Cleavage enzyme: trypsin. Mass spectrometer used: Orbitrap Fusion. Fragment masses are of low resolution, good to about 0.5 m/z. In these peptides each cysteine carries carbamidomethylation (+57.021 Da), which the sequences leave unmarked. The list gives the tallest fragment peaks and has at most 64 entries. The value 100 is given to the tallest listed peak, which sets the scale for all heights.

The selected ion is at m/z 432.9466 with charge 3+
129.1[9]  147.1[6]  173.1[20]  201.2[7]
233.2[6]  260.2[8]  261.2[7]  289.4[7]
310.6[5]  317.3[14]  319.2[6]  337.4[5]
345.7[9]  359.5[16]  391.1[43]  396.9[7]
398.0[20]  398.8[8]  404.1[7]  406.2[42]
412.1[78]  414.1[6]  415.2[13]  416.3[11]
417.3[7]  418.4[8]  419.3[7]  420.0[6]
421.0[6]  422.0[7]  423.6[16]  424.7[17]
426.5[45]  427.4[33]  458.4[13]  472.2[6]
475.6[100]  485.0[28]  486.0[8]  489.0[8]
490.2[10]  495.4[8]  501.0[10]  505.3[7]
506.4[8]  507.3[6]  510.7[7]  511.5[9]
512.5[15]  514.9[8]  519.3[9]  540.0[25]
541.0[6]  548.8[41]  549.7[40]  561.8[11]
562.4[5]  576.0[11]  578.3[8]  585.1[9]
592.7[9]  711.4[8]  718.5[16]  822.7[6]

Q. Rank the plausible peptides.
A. SLKPLGDKVVIK (99%)

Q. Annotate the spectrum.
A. 201.2 b2, 359.5 y3, 426.5 b4, 458.4 y4, 485.0 y9²⁺, 519.3 b10²⁺, 548.8 y10²⁺, 576.0 b11²⁺, 711.4 b7

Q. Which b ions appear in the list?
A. b2, b4, b7, b10 and b11.

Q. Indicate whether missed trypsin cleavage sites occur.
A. 1 skipped, after K8.